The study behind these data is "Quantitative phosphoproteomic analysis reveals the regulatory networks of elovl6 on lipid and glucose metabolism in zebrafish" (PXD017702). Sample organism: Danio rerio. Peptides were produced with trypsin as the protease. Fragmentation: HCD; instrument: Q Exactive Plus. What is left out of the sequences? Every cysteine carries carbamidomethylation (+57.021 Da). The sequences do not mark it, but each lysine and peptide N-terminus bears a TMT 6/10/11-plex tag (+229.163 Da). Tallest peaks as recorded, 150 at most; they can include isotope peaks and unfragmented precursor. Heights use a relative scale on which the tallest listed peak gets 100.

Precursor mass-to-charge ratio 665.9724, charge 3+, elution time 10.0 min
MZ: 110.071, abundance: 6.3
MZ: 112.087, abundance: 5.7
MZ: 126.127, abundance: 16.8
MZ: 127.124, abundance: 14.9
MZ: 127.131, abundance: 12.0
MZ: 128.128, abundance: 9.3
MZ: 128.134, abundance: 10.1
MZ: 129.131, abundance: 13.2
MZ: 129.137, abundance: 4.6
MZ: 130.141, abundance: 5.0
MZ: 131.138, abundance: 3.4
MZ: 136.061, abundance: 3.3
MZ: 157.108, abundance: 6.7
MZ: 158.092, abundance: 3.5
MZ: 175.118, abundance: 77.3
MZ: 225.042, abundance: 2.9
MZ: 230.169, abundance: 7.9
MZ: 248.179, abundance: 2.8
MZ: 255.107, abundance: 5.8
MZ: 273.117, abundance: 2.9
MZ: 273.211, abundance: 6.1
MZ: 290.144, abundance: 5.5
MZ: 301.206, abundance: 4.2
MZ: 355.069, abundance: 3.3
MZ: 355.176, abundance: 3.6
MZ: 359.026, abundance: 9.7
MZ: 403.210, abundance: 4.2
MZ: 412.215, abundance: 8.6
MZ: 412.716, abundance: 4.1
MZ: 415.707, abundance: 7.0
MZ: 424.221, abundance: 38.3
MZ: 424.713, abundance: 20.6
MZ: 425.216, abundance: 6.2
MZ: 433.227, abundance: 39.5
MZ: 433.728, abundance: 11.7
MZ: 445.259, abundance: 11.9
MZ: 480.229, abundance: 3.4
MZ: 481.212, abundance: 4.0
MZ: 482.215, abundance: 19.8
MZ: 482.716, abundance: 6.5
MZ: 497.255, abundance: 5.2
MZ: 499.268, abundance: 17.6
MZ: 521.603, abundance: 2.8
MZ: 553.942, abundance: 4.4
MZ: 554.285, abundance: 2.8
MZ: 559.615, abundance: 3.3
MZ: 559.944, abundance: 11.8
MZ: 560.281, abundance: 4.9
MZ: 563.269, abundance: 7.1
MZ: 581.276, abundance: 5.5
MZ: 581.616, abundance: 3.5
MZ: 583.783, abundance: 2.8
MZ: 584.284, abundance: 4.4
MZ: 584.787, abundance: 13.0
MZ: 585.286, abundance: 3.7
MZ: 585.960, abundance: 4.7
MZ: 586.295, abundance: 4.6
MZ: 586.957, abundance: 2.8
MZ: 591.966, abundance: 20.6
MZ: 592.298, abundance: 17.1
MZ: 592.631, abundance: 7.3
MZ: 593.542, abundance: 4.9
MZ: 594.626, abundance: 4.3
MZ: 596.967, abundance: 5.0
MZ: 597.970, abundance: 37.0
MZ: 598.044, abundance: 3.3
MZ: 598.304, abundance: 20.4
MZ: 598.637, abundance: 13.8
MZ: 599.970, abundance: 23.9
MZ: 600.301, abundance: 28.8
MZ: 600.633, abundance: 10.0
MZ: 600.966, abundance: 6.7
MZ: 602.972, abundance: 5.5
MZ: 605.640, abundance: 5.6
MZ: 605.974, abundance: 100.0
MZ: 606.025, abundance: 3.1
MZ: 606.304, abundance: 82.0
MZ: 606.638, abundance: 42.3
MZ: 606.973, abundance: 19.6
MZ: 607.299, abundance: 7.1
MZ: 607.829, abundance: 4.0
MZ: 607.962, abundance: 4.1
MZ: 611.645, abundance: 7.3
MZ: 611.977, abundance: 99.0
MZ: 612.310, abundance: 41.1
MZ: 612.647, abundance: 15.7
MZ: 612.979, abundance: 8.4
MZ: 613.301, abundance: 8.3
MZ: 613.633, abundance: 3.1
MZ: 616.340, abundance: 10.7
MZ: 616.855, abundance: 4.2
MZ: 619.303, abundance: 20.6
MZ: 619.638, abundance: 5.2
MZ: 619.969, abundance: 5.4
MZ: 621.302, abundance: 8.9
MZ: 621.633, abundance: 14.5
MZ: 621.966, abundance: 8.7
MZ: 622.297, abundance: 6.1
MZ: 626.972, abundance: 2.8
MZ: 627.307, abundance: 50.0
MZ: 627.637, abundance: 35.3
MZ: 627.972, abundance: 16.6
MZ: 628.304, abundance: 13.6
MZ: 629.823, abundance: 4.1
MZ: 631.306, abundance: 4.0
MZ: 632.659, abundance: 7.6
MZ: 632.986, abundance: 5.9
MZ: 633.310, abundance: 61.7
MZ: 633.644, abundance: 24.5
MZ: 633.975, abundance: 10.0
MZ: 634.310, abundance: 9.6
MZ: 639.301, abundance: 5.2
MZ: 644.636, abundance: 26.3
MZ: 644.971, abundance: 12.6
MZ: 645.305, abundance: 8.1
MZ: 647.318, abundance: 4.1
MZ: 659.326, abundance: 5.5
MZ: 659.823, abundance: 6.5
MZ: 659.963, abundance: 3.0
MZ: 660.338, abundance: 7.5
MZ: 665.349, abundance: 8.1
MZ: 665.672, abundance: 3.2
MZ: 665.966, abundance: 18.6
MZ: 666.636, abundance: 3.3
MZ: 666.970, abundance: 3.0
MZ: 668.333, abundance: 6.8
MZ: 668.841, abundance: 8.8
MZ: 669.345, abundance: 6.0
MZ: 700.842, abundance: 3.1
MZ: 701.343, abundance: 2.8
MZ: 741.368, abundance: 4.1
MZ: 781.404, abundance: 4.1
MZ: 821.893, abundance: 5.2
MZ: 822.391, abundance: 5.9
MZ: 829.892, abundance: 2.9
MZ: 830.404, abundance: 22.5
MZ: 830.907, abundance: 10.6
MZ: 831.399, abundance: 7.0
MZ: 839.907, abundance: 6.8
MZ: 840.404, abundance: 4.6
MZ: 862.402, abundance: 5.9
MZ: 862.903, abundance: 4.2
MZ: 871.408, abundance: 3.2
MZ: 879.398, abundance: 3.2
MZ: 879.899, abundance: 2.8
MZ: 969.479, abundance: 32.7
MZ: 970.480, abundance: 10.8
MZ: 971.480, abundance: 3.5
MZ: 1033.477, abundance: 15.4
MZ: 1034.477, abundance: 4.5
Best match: AM(ox)DQNIDGHRS(ph)RDR [high, 90%]
Modified residues: oxidation on M2 and phosphorylation on S11 | Molecular formula: C72[13C]4H128N28[15N]O30PS | Error: +0.4 ppm | Bonds covered: 5 of 13 | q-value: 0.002 | Source protein: Coiled-coil domain-containing protein 50 isoform 1 (ccdc50a, A0AB13A9X1) | Measured neutral mass: 1994.895 Da | Order taken from the database: M2-D3, Q4-D7, G8-R12
Peak identities: 110.071 (Imm-H) | 112.087 (Imm-R-NH3) | 126.127 (tag reporter) | 127.124 (tag reporter) | 127.131 (tag reporter) | 128.128 (tag reporter) | 128.134 (tag reporter) | 129.131 (tag reporter) | 129.137 (tag reporter) | 130.141 (tag reporter) | 131.138 (tag reporter) | 157.108 (y1-H2O+) | 158.092 (y1-NH3+) | 175.118 (y1+) | 230.169 (intact tag) | 273.117 (y2-NH3+) | 273.211 (a1+) | 290.144 (y2+) | 301.206 (b1+) | 433.227 (y7-H3PO4++) | 433.728 (y7-H3PO4++ isotope) | 482.215 (y7++) | 482.716 (y7++ isotope) | 499.268 (b3-CH4SO+) | 563.269 (b3+) | 633.310 (p-H3PO4+++) | 633.644 (p-H3PO4+++ isotope) | 633.975 (p-H3PO4+++ 2nd isotope) | 634.310 (p-H3PO4+++ 3rd isotope) | 644.636 (p-CH4SO+++) | 644.971 (p-CH4SO+++ isotope) | 645.305 (p-CH4SO+++ 2nd isotope) | 659.963 (p-H2O+++) | 665.966 (p+++) | 668.333 (y11-H3PO4++) | 741.368 (b5-CH4SO+) | 862.402 (b13-H3PO4++) | 862.903 (b13-H3PO4++ isotope) | 969.479 (b7-CH4SO+) | 970.480 (b7-CH4SO+ isotope) | 971.480 (b7-CH4SO+ 2nd isotope) | 1033.477 (b7+) | 1034.477 (b7+ isotope)